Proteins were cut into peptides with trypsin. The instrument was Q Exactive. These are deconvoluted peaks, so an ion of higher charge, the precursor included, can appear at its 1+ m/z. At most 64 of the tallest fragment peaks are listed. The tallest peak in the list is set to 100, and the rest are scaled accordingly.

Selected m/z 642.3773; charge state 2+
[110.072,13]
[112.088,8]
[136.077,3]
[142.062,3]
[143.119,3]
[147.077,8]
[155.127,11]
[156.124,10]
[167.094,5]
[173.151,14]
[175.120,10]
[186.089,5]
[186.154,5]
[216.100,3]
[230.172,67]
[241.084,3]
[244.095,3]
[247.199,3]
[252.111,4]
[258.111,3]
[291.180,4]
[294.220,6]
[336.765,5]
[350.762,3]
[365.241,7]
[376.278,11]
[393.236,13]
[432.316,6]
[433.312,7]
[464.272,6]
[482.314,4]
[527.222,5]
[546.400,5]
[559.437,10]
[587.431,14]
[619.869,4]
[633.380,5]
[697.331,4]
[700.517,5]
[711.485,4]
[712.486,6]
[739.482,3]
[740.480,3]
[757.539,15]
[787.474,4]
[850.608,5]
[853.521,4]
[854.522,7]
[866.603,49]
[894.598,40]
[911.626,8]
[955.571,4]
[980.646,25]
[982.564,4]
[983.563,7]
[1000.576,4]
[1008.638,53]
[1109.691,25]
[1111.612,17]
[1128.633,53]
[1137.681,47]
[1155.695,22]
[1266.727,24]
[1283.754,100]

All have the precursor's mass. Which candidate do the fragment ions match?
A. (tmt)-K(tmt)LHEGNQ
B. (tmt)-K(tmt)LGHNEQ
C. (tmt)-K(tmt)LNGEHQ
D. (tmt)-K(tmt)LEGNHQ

Answer: B, (tmt)-K(tmt)LGHNEQ. The number of matched b and y ions is 5 for A, 9 for B, 5 for C and 5 for D.

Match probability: 95%
Labelled peaks:
* 147.077 = y1
* 527.222 = y4
* 697.331 = y6
* 587.431 = b1
* 700.517 = b2
* 757.539 = b3
* 894.598 = b4
* 1008.638 = b5
* 1137.681 = b6
* 258.111 = y2-18
* 559.437 = a1
* 866.603 = a4
* 980.646 = a5
* 1109.691 = a6
* 633.380 = precursor-18^2
* 1283.754 = precursor
* 110.072 = H immonium
* 230.172 = intact tag